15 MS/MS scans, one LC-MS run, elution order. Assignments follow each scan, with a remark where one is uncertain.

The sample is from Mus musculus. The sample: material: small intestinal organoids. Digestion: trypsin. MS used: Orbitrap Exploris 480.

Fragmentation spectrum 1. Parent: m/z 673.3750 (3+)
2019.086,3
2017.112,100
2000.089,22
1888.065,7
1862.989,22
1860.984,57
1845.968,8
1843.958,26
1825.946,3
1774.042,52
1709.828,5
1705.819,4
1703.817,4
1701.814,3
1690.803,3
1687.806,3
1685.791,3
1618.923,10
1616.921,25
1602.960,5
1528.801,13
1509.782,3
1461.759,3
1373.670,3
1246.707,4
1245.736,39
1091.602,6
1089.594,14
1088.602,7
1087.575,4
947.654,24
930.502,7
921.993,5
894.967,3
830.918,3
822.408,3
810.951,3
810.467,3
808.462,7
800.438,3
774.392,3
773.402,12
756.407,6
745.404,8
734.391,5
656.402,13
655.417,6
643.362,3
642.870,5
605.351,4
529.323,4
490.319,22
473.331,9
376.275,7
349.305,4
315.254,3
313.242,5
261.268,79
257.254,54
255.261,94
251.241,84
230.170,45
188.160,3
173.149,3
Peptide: EDGNK[TMT6plex]PGK[TMT6plex]EDNK[TMT6plex]
Certainty: firm
Calculated monoisotopic mass: 2017.1049 Da; Explained intensity: 22%; Cleavages seen: 7 of 11
Fragment matches:
230.17  whole tag
376.28  y1
490.32  y2
605.35  y3
642.87  b8^2+
734.39  y4
745.40  a5
773.40  b5
1245.74  y7
1528.80  b10
1602.96  y8
1774.04  y10

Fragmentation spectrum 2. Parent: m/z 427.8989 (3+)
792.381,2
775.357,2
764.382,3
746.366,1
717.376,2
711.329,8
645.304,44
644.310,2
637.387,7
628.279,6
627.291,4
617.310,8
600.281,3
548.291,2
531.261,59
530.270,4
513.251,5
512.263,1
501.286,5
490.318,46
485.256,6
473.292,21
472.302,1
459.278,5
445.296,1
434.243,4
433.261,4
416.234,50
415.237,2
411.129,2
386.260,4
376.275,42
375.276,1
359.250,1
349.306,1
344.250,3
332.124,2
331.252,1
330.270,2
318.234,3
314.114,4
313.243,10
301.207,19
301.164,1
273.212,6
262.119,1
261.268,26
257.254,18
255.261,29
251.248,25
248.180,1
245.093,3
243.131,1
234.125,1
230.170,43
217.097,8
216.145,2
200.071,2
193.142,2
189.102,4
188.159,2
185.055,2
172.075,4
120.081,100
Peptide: [TMT6plex]-ADN[Deamidated]NFNK[TMT6plex]
Certainty: good
Calculated monoisotopic mass: 1280.6767 Da; Explained intensity: 68%; Cleavages seen: 6 of 6
Fragment matches:
120.08  imm(F)
230.17  whole tag
234.13  int NF-28
262.12  int NF
273.21  a1
301.21  b1
359.25  y1-17
376.28  y1
416.23  b2
473.29  y2-17
490.32  y2
513.25  b3-18
531.26  b3
617.31  a4
627.29  b4-18
628.28  b4-17
637.39  y3
645.30  b4

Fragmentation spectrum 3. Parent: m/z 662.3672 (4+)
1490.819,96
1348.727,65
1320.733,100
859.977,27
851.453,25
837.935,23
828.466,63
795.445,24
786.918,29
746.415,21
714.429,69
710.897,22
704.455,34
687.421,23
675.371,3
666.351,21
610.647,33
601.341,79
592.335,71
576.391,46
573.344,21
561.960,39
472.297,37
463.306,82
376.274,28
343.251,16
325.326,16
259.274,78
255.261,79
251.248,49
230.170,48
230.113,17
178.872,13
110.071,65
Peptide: [TMT6plex]-IEELNTQVAVHSEQIQISK[TMT6plex] with a sodium ion in place of a proton (+21.982 Da); the site is not settled
Certainty: good
Fragment matches:
110.07  imm(H)
230.11  int TQ
230.17  whole tag
343.25  b1
376.27  y1
463.31  y2
472.30  b2
573.34  a3
576.39  y3
592.34  y8^2+
601.34  b3
687.42  y4-17
704.46  y4
714.43  b4
786.92  y12-17^2+
795.45  y12^2+
828.47  b5
1320.73  y9
1490.82  y11

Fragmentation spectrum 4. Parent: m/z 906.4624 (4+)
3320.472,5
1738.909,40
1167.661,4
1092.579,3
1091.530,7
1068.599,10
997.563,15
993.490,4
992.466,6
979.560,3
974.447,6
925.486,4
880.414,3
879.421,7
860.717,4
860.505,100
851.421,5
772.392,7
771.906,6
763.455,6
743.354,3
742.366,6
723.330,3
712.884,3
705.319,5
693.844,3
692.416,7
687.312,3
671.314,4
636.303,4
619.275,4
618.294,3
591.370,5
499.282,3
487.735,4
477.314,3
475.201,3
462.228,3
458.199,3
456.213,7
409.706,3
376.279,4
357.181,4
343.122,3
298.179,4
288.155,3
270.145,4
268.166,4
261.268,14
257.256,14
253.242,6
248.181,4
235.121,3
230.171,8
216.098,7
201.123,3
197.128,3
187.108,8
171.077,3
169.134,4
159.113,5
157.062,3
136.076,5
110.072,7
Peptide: QSSGLYSLSSVVSVTSSSQPVTC[Carbamidomethyl]NVAHPATNTK[TMT6plex]
Certainty: good
Calculated monoisotopic mass: 3621.8147 Da; Explained intensity: 72%; Cleavages seen: 14 of 32
Fragment matches:
110.07  imm(H)
136.08  imm(Y)
159.11  int SV-28
169.13  int PV-28
187.11  int SV
197.13  int PV
201.12  int SL
216.10  b2
230.17  whole tag
235.12  int HP
270.15  int PAT
288.16  int SLS
298.18  int PVT
343.12  b4-17
376.28  y1
456.21  b5-17
475.20  int VTC[Carbamidomethyl]N
477.31  y2
499.28  y7^2+
591.37  y3
618.29  b6-18
619.28  b6-17
636.30  b6
671.31  int PVTC[Carbamidomethyl]NV
692.42  y4
705.32  b7-18
723.33  b7
763.46  y5
771.91  y12^2+
860.51  y6
925.49  y15-17^2+
979.56  y7-18
992.47  b10-18
997.56  y7
1068.60  y8
1091.53  b11-18
1167.66  y9
1738.91  y14

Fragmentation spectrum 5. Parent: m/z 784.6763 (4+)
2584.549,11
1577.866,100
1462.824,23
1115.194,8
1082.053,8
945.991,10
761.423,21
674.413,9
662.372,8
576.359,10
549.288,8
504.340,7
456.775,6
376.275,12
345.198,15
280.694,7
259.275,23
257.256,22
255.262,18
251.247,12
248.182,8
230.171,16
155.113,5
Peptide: [TMT6plex]-N[Deamidated]GFIQSLK[TMT6plex]DDPSQ[Deamidated]SANVLGEAQK[TMT6plex]
Certainty: tentative
Competing matches: [TMT6plex]-N[Deamidated]GFIQSLK[TMT6plex]DDPSQSAN[Deamidated]VLGEAQK[TMT6plex] - speculative; [TMT6plex]-N[Deamidated]GFIQSLK[TMT6plex]DDPSQSANVLGEAQK[TMT6plex] picked at isotope +1 - speculative
Fragment matches, assuming the first:
230.17  whole tag
345.20  b1
376.28  y1
504.34  y2
549.29  b3
662.37  b4
674.41  b8^2+
761.42  y5
945.99  b13^2+
1082.05  b16^2+
1462.82  b9
1577.87  b10

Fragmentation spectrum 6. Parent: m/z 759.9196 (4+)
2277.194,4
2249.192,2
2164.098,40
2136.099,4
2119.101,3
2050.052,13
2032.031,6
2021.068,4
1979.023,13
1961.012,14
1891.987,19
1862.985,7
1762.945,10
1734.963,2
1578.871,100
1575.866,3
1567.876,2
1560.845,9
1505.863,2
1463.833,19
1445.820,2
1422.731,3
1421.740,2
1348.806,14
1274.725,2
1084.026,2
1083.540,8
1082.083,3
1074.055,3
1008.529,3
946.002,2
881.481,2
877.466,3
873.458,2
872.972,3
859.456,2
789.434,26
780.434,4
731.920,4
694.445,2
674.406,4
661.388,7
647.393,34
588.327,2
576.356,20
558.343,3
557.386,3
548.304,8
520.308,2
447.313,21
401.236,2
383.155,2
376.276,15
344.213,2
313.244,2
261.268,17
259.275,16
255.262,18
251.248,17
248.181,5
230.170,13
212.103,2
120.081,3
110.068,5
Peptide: [TMT6plex]-NGFIQ[Deamidated]SLK[TMT6plex]DDPSQSTNVLGEAK[TMT6plex]
Certainty: firm
Calculated monoisotopic mass: 3035.6384 Da; Explained intensity: 26%; Cleavages seen: 12 of 21
Fragment matches:
120.08  imm(F)
230.17  whole tag
344.21  b1
376.28  y1
401.24  b2
447.31  y2
520.31  a3
548.30  b3
558.34  y3-18
576.36  y3
661.39  b4
674.41  b8^2+
731.92  b9^2+
780.43  b10-18^2+
789.43  b10^2+
859.46  b6-18
877.47  b6
881.48  b12^2+
1560.85  b10-17

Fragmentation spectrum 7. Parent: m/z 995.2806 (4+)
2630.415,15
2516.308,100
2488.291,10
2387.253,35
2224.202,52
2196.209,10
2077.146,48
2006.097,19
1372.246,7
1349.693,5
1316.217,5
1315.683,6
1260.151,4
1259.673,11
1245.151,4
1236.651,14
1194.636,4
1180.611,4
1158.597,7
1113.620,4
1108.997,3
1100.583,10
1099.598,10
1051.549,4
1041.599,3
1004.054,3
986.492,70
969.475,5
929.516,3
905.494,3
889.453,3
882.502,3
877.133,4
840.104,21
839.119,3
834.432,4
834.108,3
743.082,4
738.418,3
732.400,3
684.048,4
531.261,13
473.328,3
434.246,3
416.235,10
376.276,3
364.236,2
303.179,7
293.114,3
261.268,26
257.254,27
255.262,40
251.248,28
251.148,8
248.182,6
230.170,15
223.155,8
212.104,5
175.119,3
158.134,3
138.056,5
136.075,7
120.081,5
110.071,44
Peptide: [TMT6plex]-ADN[Deamidated]K[TMT6plex]FNK[TMT6plex]EQQNAFYEILHLPNLTEEQR
Certainty: good
Calculated monoisotopic mass: 3977.0892 Da; Explained intensity: 61%; Cleavages seen: 13 of 26
Fragment matches:
110.07  imm(H)
120.08  imm(F)
136.08  imm(Y)
175.12  y1
212.10  int PN
223.16  int LH-28
230.17  whole tag
251.15  int LH
293.11  int YE
303.18  y2
364.24  int ILH
416.24  b2
531.26  b3
877.13  b16^3+
882.50  b9^2+
969.48  y8-17
986.49  y8
1236.65  y10
2006.10  b11
2077.15  b12
2196.21  a13
2224.20  b13
2387.25  b14
2516.31  b15

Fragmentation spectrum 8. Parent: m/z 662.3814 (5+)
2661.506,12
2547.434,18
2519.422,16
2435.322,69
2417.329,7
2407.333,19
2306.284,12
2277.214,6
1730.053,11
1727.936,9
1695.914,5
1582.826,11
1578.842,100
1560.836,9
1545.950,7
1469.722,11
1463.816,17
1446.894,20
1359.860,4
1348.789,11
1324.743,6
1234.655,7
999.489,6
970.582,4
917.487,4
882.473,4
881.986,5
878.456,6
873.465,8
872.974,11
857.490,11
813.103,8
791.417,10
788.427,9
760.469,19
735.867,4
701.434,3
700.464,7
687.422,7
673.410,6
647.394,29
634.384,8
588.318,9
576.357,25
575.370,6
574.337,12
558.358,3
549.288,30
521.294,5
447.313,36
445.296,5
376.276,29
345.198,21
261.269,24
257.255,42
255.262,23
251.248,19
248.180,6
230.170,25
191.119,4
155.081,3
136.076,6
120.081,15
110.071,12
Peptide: [TMT6plex]-N[Deamidated]GFIQ[Deamidated]SLK[TMT6plex]DDPSVSK[TMT6plex]EILAEAK[TMT6plex]
Certainty: firm
Calculated monoisotopic mass: 3306.8734 Da; Explained intensity: 65%; Cleavages seen: 16 of 21
Fragment matches:
120.08  imm(F)
230.17  whole tag
345.20  b1
376.28  y1
445.30  int SK[TMT6plex]
447.31  y2
521.29  a3
549.29  b3
574.34  int SK[TMT6plex]E
576.36  y3
588.32  int K[TMT6plex]DD
647.39  y4
673.41  int SLK[TMT6plex]D
687.42  int Q[Deamidated]SLK[TMT6plex]
760.47  y5
791.42  b5
857.49  int PSVSK[TMT6plex]E
1348.79  b8
1359.86  y8
1446.89  y9
1463.82  b9
1545.95  y10
1560.84  b10-18
1578.84  b10
1730.05  y12
2306.28  b15
2407.33  a16
2417.33  b16-18
2435.32  b16
2661.51  b18

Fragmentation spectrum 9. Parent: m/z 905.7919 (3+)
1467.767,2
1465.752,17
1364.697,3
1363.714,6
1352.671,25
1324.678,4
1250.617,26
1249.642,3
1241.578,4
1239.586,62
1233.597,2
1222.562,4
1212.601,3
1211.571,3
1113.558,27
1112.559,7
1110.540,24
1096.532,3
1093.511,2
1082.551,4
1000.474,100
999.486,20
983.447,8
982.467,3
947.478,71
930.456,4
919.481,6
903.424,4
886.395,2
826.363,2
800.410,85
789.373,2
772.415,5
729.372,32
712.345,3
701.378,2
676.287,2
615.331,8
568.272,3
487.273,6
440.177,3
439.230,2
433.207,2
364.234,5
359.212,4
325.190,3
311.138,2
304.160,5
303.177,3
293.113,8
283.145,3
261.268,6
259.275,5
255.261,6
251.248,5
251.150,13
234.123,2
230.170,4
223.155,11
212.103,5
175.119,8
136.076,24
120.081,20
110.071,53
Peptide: [TMT6plex]-EQQNAFYEILHLPNLNEEQ[Deamidated]R
Certainty: good
Competing matches: [TMT6plex]-EQQNAFYEILHLPNLN[Deamidated]EEQR - speculative
Same sequence; the site is what is uncertain.
Calculated monoisotopic mass: 2714.3503 Da; Explained intensity: 90%; Cleavages seen: 18 of 19
Fragment matches, assuming the first:
110.07  imm(H)
120.08  imm(F)
136.08  imm(Y)
175.12  y1
212.10  int PN
223.16  int LH-28
230.17  whole tag
251.15  int LH
283.15  int FY-28
293.11  int YE
304.16  y2
311.14  int FY
325.19  int LPN
359.21  b1
364.23  int ILH
433.21  y3
439.23  int PNLN
487.27  b2
568.27  int PNLNE
615.33  b3
676.29  y5
701.38  a4
712.35  b4-17
729.37  b4
772.42  a5
789.37  y6
800.41  b5
886.40  y7-17
903.42  y7
919.48  a6
930.46  b6-17
947.48  b6
982.47  y8-18
983.45  y8-17
1000.47  y8
1082.55  a7
1093.51  b7-17
1096.53  y9-17
1110.54  b7
1113.56  y9
1222.56  b8-17
1233.60  y10-17
1239.59  b8
1250.62  y10
1324.68  a9
1352.67  b9
1363.71  y11
1465.75  b10

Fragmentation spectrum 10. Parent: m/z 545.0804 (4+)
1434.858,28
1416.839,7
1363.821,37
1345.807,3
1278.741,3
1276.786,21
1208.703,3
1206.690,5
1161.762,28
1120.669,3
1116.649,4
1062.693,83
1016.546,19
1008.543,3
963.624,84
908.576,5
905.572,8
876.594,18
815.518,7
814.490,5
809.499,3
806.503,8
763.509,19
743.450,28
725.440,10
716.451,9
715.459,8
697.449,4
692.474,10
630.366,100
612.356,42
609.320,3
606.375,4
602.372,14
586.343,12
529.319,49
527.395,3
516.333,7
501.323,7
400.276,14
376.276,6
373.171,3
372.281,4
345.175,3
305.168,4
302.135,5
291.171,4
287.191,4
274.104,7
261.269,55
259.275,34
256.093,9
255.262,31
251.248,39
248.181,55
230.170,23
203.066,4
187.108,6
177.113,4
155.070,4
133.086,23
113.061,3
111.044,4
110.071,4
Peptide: [TMT6plex]-GLETIASDVVSLASK[TMT6plex]AR picked at isotope +2
Certainty: tentative
Fragment matches:
230.17  whole tag
256.09  int ASD-18
274.10  int ASD
287.19  b1
302.14  int SDV
372.28  a2
373.17  int ASDV
400.28  b2
501.32  a3
516.33  int ASK[TMT6plex]
529.32  b3
602.37  a4
612.36  b4-18
630.37  b4
715.46  a5
725.44  b5-18
743.45  b5
814.49  b6
1016.55  b8

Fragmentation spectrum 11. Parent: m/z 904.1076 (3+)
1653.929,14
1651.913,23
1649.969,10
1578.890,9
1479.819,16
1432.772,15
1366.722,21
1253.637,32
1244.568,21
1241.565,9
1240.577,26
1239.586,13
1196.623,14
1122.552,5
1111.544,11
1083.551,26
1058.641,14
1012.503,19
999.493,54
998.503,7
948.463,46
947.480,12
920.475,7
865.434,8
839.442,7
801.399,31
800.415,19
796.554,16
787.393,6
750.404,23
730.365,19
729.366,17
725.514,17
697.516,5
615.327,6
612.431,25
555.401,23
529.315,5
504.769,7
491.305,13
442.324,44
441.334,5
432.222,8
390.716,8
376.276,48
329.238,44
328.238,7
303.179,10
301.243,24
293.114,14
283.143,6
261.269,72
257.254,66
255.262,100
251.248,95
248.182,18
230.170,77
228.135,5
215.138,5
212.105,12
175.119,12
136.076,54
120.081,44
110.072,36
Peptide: [TMT6plex]-EQQN[Deamidated]AFYEILNMPNLNEEQR
Certainty: fair
Competing matches: [TMT6plex]-EQQNAFYEILNMPNLNEEQR picked at isotope +1 - speculative
The 1 Da shift has two readings: isotope or deamidation.
Fragment matches, assuming the first:
120.08  imm(F)
136.08  imm(Y)
175.12  y1
230.17  whole tag
303.18  y2
432.22  y3
615.33  b3
730.37  b4
801.40  b5
920.48  a6
948.46  b6
999.49  y8
1111.54  b7
1240.58  b8
1244.57  y10

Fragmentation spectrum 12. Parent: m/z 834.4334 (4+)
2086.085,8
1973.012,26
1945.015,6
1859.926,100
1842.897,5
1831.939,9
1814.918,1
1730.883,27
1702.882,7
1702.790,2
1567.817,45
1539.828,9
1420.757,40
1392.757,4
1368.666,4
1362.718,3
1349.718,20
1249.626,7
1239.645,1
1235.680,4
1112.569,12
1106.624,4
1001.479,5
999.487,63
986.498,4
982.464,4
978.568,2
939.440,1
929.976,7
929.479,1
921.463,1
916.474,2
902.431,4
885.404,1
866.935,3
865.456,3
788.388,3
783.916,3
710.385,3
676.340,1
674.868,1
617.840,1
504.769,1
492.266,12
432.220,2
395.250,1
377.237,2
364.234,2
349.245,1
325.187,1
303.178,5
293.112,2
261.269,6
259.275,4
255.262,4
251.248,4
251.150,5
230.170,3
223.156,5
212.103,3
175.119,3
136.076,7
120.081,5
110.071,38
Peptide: [TMT6plex]-FN[Deamidated]K[TMT6plex]EQQN[Deamidated]AFYEILHLPNLNEEQR
Certainty: tentative
Competing matches: [TMT6plex]-FN[Deamidated]K[TMT6plex]EQQ[Deamidated]NAFYEILHLPNLNEEQR - tentative; [TMT6plex]-FN[Deamidated]K[TMT6plex]EQQNAFYEILHLPNLNEEQR picked at isotope +1 - speculative
Fragment matches, assuming the first:
110.07  imm(H)
120.08  imm(F)
136.08  imm(Y)
175.12  y1
212.10  int PN
223.16  int LH-28
230.17  whole tag
251.15  int LH
293.11  int YE
303.18  y2
325.19  int LPN
349.25  a1
364.23  int ILH
377.24  b1
432.22  y3
492.27  b2
617.84  b6^2+
788.39  y6
885.40  y7-17
902.43  y7
921.46  b11-18^2+
978.57  b4
982.46  y8-17
999.49  y8
1106.62  b5
1112.57  y9
1249.63  y10
1349.72  b7
1362.72  y11
1392.76  a8
1420.76  b8
1539.83  a9
1567.82  b9
1702.88  a10
1730.88  b10
1831.94  a11
1842.90  b11-17
1859.93  b11
1945.02  a12
1973.01  b12
2086.09  b13

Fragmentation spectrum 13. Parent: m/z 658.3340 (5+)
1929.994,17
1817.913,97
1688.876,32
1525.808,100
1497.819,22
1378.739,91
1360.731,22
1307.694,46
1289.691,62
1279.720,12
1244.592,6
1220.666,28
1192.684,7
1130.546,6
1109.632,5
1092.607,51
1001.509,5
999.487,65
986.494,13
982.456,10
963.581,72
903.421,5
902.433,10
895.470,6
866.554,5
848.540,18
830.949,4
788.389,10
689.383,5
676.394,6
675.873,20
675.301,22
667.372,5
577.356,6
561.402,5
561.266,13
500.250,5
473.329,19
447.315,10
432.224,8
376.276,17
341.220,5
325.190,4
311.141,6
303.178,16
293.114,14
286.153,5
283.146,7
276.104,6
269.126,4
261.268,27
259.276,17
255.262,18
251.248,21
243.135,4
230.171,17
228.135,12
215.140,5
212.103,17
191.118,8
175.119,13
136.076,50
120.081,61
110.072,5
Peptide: [TMT6plex]-FNK[TMT6plex]DQ[Deamidated]QSAFYEILNMPNLNEEQR
Certainty: fair
Competing matches: [TMT6plex]-FNK[TMT6plex]DQQ[Deamidated]SAFYEILNMPNLNEEQR - speculative
Same sequence; the site is what is uncertain.
Fragment matches, assuming the first:
120.08  imm(F)
136.08  imm(Y)
175.12  y1
212.10  int PN
215.14  int EI-28
228.14  int LN
230.17  whole tag
243.14  int EI
283.15  int FY-28
286.15  y2-17
293.11  int YE
303.18  y2
311.14  int FY
325.19  int PNL
341.22  int ILN
432.22  y3
500.25  y8^2+
561.27  y4
675.30  y5
788.39  y6
848.54  b3
902.43  y7
963.58  b4
982.46  y8-17
999.49  y8
1092.61  b5
1130.55  y9
1220.67  b6
1244.59  y10
1289.69  b7-18
1307.69  b7
1360.73  b8-18
1378.74  b8
1497.82  a9
1525.81  b9
1688.88  b10
1817.91  b11

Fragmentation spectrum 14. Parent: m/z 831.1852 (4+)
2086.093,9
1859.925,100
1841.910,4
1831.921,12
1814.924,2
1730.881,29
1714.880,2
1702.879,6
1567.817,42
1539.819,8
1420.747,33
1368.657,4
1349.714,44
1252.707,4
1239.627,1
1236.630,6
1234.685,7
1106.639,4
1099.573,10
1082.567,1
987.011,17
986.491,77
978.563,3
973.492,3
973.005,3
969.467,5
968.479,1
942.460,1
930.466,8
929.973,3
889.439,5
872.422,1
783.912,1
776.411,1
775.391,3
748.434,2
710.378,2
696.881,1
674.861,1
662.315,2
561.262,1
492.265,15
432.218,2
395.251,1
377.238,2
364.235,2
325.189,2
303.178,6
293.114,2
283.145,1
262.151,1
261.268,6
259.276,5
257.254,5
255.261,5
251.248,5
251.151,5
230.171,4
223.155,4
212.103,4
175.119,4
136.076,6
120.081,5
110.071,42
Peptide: [TMT6plex]-FN[Deamidated]K[TMT6plex]EQQN[Deamidated]AFYEILHLPNLTEEQR
Certainty: good
Calculated monoisotopic mass: 3320.7083 Da; Explained intensity: 90%; Cleavages seen: 21 of 22
Fragment matches:
110.07  imm(H)
120.08  imm(F)
136.08  imm(Y)
175.12  y1
212.10  int PN
223.16  int LH-28
230.17  whole tag
251.15  int LH
293.11  int YE
303.18  y2
325.19  int LPN
364.24  int ILH
377.24  b1
432.22  y3
492.27  b2
561.26  y4
662.32  y5
775.39  y6
872.42  y7-17
889.44  y7
930.47  b11^2+
968.48  y8-18
969.47  y8-17
978.56  b4
986.49  y8
987.01  b12^2+
1099.57  y9
1106.64  b5
1234.69  b6
1236.63  y10
1349.71  b7
1420.75  b8
1539.82  a9
1567.82  b9
1702.88  a10
1730.88  b10
1831.92  a11
1841.91  b11-18
1859.93  b11
2086.09  b13

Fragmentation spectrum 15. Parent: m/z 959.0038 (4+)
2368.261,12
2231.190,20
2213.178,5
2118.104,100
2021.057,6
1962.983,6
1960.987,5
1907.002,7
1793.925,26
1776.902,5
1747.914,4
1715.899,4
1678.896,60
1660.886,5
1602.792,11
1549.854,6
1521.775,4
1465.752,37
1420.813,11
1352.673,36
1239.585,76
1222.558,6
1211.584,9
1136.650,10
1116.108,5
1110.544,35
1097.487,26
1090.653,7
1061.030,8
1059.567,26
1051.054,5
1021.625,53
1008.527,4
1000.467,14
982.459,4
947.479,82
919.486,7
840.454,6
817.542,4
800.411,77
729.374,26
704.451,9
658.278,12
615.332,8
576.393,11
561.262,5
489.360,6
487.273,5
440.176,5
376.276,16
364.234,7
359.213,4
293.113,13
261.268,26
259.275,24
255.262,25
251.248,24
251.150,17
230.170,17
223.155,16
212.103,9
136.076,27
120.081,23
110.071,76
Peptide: [TMT6plex]-EQQNAFYEILHLPNLN[Deamidated]EEQRN[Deamidated]GFIQSLK[TMT6plex]
Certainty: good
Competing matches: [TMT6plex]-EQQNAFYEILHLPN[Deamidated]LNEEQRN[Deamidated]GFIQSLK[TMT6plex] - speculative
Same sequence; the site is what is uncertain.
Calculated monoisotopic mass: 3831.9837 Da; Explained intensity: 80%; Cleavages seen: 25 of 27
Fragment matches, assuming the first:
110.07  imm(H)
120.08  imm(F)
136.08  imm(Y)
212.10  int PN
223.16  int LH-28
230.17  whole tag
251.15  int LH
293.11  int YE
359.21  b1
364.23  int ILH
376.28  y1
487.27  b2
489.36  y2
576.39  y3
615.33  b3
704.45  y4
729.37  b4
800.41  b5
817.54  y5
919.49  a6
947.48  b6
1021.63  y7
1110.54  b7
1116.11  y17^2+
1136.65  y8
1211.58  a8
1222.56  b8-17
1239.59  b8
1352.67  b9
1420.81  y10
1465.75  b10
1549.85  y11
1660.89  y12-18
1678.90  y12
1715.90  b12
1776.90  y13-17
1793.93  y13
1907.00  y14
2021.06  y15
2118.10  y16
2213.18  y17-18
2231.19  y17
2368.26  y18